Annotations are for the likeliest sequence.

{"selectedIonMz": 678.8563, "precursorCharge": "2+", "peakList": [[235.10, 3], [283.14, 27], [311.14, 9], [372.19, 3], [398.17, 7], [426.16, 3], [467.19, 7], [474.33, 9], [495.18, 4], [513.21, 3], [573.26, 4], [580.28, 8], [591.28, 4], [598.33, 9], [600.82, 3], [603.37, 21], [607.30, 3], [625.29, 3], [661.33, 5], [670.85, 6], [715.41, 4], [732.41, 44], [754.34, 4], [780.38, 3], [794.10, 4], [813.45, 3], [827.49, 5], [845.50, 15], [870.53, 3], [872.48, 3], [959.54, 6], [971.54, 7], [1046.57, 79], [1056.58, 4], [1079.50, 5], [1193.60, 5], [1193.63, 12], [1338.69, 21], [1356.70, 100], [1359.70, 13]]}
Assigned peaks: 474.33 -> y3 +K[hydroxyisobutyryl]IK | 603.37 -> y4 +E | 732.41 -> y5 +E | 845.50 -> y6 +I | 959.54 -> y7 +N | 1046.57 -> y8 +S | 1193.63 -> y9 +F | 311.14 -> b2 +YF | 398.17 -> b3 +S | 625.29 -> b5 +NI | 754.34 -> b6 +E | 827.49 -> y6-18 | 495.18 -> b4-17 | 607.30 -> b5-18 | 1079.50 -> b8-18 | 283.14 -> a2 | 1356.70 -> precursor
Peptide: YFSNIEEK[hydroxyisobutyryl]IK [90%]
PTMs: hydroxyisobutyrylation on K8; Elemental formula: C63H97N13O20; Observed mass: 1355.698 Da; Residues whose order the peaks leave open: K8-K10

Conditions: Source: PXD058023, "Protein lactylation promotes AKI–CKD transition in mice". Sample organism: Mus musculus. The sample: material: kidney. Peptides were produced with trypsin as the protease. The mass spectrometer used for acquisition was timsTOF Pro. Peaks come from MaxQuant's processed lists, in which most multiply charged fragments are given as 1+.